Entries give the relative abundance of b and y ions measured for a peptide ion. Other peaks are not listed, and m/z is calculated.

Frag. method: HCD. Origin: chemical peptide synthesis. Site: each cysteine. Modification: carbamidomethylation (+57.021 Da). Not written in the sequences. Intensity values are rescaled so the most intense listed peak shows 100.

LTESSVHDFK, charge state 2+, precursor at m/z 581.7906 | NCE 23
147.113 9 <y1>
215.139 46 <b2>
294.181 66 <y2>
344.182 3 <b3>
409.208 12 <y3>
410.203 2 <y7²⁺>
431.214 7 <b4>
474.725 35 <y8²⁺>
518.246 2 <b5>
525.249 85 <y9²⁺>
546.267 24 <y4>
645.336 11 <y5>
732.367 18 <y6>
754.373 10 <b7>
819.400 53 <y7>
869.400 55 <b8>
948.442 100 <y8>
1016.468 9 <b9>
1049.490 26 <y9>

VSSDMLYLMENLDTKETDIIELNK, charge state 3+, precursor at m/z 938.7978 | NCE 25
187.108 20 <b2>
261.156 11 <y2>
503.282 14 <y4>
520.207 13 <b5>
633.291 16 <b6>
652.359 11 <y11²⁺>
887.957 28 <y15²⁺>
953.477 42 <y16²⁺>
1010.019 60 <y17²⁺>
1091.551 100 <y18²⁺>
1148.093 37 <y19²⁺>
1213.613 19 <y20²⁺>
1271.127 21 <y21²⁺>
1314.643 25 <y22²⁺>
1358.159 16 <y23²⁺>

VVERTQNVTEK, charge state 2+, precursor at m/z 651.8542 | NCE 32
147.113 92 <y1>
199.144 32 <b2>
276.155 69 <y2>
377.203 98 <y3>
414.222 35 <b7²⁺>
463.756 20 <b8²⁺>
476.271 17 <y4>
488.265 22 <y8²⁺>
514.280 23 <b9²⁺>
585.336 9 <b5>
590.314 9 <y5>
602.320 13 <y10²⁺>
713.394 25 <b6>
819.421 16 <y7>
827.437 83 <b7>
926.505 95 <b8>
1027.553 79 <b9>
1104.564 27 <y9>
1156.596 100 <b10>